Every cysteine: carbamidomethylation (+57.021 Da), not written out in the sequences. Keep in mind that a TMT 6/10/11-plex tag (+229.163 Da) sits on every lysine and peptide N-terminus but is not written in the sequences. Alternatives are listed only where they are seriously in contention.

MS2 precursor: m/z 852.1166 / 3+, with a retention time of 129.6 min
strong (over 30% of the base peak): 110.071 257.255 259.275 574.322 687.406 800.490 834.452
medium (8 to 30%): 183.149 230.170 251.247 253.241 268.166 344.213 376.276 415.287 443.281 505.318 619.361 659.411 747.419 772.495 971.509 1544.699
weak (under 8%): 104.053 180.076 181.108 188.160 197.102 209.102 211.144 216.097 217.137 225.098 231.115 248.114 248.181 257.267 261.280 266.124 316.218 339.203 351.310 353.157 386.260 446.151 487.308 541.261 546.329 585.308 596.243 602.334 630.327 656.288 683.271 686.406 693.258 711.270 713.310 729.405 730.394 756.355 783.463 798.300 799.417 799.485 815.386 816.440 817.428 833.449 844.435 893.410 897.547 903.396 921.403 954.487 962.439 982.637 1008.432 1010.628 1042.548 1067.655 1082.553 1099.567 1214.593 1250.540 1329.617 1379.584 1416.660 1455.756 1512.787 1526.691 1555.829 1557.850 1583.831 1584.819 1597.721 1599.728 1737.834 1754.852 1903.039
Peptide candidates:
* NVMLLPIGASDDGAHSQNEK (99%)
Modifications: only the fixed ones
Calculated monoisotopic mass: 2553.3263 Da
Matched intensity: 76%
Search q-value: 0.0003
Species: Mytilus galloprovincialis
Peak identities: {"376.276": "y1 +K", "505.318": "y2 +E", "619.361": "y3 +N", "747.419": "y4 +Q", "834.452": "y5 +S", "971.509": "y6 +H", "1042.548": "y7 +A", "1099.567": "y8 +G", "1214.593": "y9 +D", "1329.617": "y10 +D", "1416.660": "y11 +S", "1754.852": "y15", "344.213": "b1 +N", "443.281": "b2 +V", "574.322": "b3 +M", "687.406": "b4 +L", "800.490": "b5 +L", "897.547": "b6 +P", "1010.628": "b7 +I", "1067.655": "b8 +G", "1512.787": "b13", "1583.831": "b14 +A", "487.308": "y2-H2O", "602.334": "y3-NH3", "729.405": "y4-H2O", "730.394": "y4-NH3", "816.440": "y5-H2O", "817.428": "y5-NH3", "954.487": "y6-NH3", "1526.691": "y13-H2O", "1737.834": "y15-NH3", "783.463": "b5-NH3", "316.218": "a1", "415.287": "a2", "546.329": "a3", "659.411": "a4", "772.495": "a5", "982.637": "a7", "1555.829": "a14", "181.108": "internal AH-CO", "183.149": "internal LP-CO", "197.102": "internal HS-CO", "209.102": "internal AH", "211.144": "internal LP", "216.097": "internal SQ", "225.098": "internal HS", "231.115": "internal VM", "266.124": "internal GAH", "268.166": "internal PIG", "339.203": "internal PIGA", "353.157": "internal HSQ", "541.261": "internal PIGASD", "104.053": "imm M", "110.071": "imm H", "230.170": "intact tag"}

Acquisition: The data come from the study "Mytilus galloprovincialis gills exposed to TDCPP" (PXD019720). Organism(s): Mytilus galloprovincialis. The proteins underwent trypsin digestion. The instrument used was LTQ Orbitrap Elite.